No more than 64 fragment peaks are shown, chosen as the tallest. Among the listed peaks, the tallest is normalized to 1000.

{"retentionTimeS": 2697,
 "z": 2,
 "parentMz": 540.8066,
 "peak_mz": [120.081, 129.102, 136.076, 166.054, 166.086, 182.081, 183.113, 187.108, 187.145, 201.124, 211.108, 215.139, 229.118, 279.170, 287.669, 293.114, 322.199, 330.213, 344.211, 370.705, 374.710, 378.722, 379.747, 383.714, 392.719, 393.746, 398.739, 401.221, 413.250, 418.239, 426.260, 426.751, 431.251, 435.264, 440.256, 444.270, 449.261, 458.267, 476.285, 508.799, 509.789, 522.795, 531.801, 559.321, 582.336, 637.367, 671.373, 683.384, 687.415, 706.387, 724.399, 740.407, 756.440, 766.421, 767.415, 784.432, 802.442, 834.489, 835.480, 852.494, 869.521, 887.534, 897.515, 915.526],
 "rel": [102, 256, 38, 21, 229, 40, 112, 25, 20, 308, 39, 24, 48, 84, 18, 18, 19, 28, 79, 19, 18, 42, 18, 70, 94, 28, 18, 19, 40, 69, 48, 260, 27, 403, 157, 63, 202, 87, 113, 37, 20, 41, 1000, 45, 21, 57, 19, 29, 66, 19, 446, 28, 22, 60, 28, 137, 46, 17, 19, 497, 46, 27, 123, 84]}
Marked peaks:
120.081: Imm-F
166.086: y1
187.145: int. TL-CO
201.124: a2
211.108: b2-H2O
215.139: int. TL
229.118: b2
279.170: y2
392.719: b7-H2O²⁺
418.239: y7-NH3²⁺
426.751: y7²⁺
449.261: b8-H2O²⁺
458.267: b8²⁺
476.285: y8²⁺
531.801: prec-H2O²⁺
582.336: b5-H2O
637.367: y5
683.384: b6-H2O
706.387: y6-H2O
724.399: y6
784.432: b7-H2O
802.442: b7
834.489: y7-H2O
852.494: y7
887.534: a8
897.515: b8-H2O
915.526: b8
Peptide: EVKSRTTLF - very strong, 99%
Formula: C48H81N13O15 | Theoretical neutral mass: 1079.5975 Da | Error: +1.1 ppm | Share of listed intensity explained: 67% | Cleavages seen: 6 of 8 | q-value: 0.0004 | Source protein: Apoptosis-inducing factor 1, mitochondrial (AIFM1, O95831) | Location: 276-284 | Neutral mass: 1079.599 Da | Residues whose order the peaks leave open: R5-T7

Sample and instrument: Organism(s): Homo sapiens. Recorded for this sample: extract: HLA-I bound peptides (immunoprecipitation). Enzyme: none (no digestion step). Acquisition details: instrument Orbitrap Fusion Lumos, fragmentation HCD.